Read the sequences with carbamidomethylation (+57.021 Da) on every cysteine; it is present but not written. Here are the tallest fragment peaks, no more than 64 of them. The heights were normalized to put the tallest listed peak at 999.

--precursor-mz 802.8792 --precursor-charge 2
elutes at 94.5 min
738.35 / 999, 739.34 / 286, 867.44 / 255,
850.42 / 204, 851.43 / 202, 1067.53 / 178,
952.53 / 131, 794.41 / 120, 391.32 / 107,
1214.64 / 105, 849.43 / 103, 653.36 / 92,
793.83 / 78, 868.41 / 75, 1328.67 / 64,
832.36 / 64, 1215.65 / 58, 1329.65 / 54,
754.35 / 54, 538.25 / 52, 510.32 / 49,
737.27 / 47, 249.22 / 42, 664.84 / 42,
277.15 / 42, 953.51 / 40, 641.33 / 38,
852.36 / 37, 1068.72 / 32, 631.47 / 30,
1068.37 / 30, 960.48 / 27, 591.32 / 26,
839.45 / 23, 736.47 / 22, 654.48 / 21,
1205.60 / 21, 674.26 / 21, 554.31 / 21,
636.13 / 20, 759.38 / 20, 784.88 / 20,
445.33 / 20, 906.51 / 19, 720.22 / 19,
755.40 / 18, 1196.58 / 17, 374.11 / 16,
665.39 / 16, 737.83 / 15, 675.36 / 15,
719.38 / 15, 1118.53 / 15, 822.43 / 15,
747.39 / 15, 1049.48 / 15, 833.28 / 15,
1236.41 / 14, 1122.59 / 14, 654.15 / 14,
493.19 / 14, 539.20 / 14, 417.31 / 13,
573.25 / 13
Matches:
- YLNFDTLPSYTDR [99%]
Modified residues: none | Calculated mass: 1603.7518 Da | Mass error: -5.0 ppm | Source protein: Aconitate hydratase B (AB1Y20_016560, A0AB34IB11) | Location: 868-880 | Order taken from the database: Y1-L2, N3-F4, Y10-R13
Marked peaks: 738.35 [y6], 739.34 [y6 13C], 867.44 [b7], 850.42 [b7-NH3], 851.43 [y7], 1067.53 [y9], 952.53 [y8], 391.32 [y3 or b3], 1214.64 [y10 or b10], 849.43 [b7-H2O], 653.36 [b5], 793.83 [p-H2O++], 868.41 [b7 13C], 1328.67 [y11], 1329.65 [y11 13C], 754.35 [b6], 538.25 [b4], 510.32 [a4], 737.27 [b6-NH3], 249.22 [a2], 664.84 [y11++], 277.15 [b2], 953.51 [y8 13C], 641.33 [y5], 852.36 [y7 13C], 1068.37 [y9 13C], 839.45 [a7], 736.47 [b6-H2O], 554.31 [y4], 755.40 [b6 13C], 539.20 [b4 13C]

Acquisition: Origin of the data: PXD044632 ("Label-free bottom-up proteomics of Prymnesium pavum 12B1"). Sampled organism(s): Prymnesium parvum. Sample details: strain: 12B1; material: lyophilized cell pellet; extract: tryptic peptides (urea/SDS lysate). Digestion enzyme: trypsin. MS instrument: Orbitrap Fusion | fragmentation: CID. Low-resolution MS/MS; allow 0.5 m/z on fragment masses.